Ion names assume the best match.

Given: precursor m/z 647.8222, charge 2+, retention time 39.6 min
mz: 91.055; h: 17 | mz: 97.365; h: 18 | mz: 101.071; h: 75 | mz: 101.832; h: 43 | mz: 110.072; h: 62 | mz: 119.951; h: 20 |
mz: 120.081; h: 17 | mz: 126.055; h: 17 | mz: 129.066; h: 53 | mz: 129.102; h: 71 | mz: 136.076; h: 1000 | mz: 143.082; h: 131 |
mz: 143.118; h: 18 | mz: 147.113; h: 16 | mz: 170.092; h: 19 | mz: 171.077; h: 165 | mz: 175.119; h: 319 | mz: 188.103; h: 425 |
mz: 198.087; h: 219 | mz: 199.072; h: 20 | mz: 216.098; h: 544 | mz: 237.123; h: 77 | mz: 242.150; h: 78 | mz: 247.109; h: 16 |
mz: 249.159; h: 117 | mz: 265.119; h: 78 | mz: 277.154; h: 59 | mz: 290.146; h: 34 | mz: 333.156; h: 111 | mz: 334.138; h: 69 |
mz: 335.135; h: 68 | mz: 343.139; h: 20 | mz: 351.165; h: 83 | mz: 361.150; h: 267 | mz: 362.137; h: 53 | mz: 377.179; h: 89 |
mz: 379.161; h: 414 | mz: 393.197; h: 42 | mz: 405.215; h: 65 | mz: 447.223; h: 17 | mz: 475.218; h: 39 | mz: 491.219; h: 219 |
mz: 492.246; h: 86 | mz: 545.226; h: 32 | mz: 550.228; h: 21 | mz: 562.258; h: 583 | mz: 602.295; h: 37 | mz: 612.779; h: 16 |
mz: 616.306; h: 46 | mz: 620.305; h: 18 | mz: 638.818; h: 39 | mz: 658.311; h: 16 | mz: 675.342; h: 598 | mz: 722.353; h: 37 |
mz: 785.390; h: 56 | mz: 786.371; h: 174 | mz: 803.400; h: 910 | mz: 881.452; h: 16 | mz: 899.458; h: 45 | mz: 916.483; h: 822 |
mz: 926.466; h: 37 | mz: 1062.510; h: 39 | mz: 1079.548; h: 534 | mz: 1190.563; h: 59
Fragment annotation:
y1+ 175.119
y2+ 290.146
y3+ 377.179
y4+ 491.219
y5+ 562.258
y6+ 675.342
y7+ 803.400
y8+ 916.483
y9+ 1079.548
b2+ 216.098
b3+ 379.161
b4+ 492.246
b5+ 620.305
y5-NH3+ 545.226
y6-NH3+ 658.311
y7-H2O+ 785.390
y7-NH3+ 786.371
y7-H2O++ 393.197
y8-NH3+ 899.458
b2-H2O+ 198.087
b2-NH3+ 199.072
b3-H2O+ 361.150
b3-NH3+ 362.137
b4-NH3+ 475.218
b5-H2O+ 602.295
a2+ 188.103
a3+ 351.165
precursor-H2O++ 638.818
TY-CO internal 237.123
LQ internal 242.150
TY-H2O internal 247.109
YL-CO internal 249.159
TY internal 265.119
YL internal 277.154
YLQ internal 405.215
immonium Q 101.071
immonium Y 136.076
Best candidate: NTYLQLANSDR
ID confidence: 99%
PTMs: none | Precursor mass error: -1.1 ppm | Bonds covered: 9 of 10 | Order not shown by the fragments: N1-T2

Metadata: Sample organism: Paracoccus denitrificans SD1. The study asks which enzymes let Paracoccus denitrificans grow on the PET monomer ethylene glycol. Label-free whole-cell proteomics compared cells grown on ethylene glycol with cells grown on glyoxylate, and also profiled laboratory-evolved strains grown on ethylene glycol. The sample: material: cells. The peptides result from digestion with trypsin. Instrument = Orbitrap Exploris 480; fragmentation = HCD.